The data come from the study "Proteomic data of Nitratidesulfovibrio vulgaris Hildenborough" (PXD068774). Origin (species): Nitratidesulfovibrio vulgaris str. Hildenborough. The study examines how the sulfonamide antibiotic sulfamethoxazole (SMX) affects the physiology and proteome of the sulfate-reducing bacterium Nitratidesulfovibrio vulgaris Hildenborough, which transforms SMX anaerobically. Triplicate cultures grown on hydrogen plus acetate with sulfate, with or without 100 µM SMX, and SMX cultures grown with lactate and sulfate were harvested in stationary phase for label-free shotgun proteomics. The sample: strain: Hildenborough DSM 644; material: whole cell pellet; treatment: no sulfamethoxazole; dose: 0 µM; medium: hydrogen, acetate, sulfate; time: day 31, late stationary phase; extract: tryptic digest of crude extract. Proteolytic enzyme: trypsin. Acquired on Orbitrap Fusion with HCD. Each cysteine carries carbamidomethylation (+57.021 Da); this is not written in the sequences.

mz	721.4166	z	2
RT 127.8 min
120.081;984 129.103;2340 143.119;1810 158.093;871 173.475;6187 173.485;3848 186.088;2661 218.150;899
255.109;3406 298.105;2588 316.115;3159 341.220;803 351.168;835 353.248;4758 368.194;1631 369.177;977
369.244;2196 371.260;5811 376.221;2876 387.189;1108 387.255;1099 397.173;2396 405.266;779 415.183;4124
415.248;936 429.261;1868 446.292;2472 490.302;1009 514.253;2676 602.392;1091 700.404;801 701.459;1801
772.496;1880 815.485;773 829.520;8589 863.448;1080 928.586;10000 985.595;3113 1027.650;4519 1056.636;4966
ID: EADVVVGAVLITGAK
Posterior probability: 0.99
Mods: none | Precursor mass error: -0.1 ppm | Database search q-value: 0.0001 | Neutral mass: 1440.819 Da | Residues the ladder does not order: E1-D3, T12-G13, A14-K15
Fragment matches:
- 218.150: y2
- 376.221: y4
- 602.392: y6
- 701.459: y7
- 772.496: y8
- 829.520: y9
- 928.586: y10
- 1027.650: y11
- 316.115: b3
- 415.183: b4
- 514.253: b5
- 129.103: y1-H2O
- 298.105: b3-H2O
- 397.173: b4-H2O
- 387.189: a4
- 341.220: GAVL internal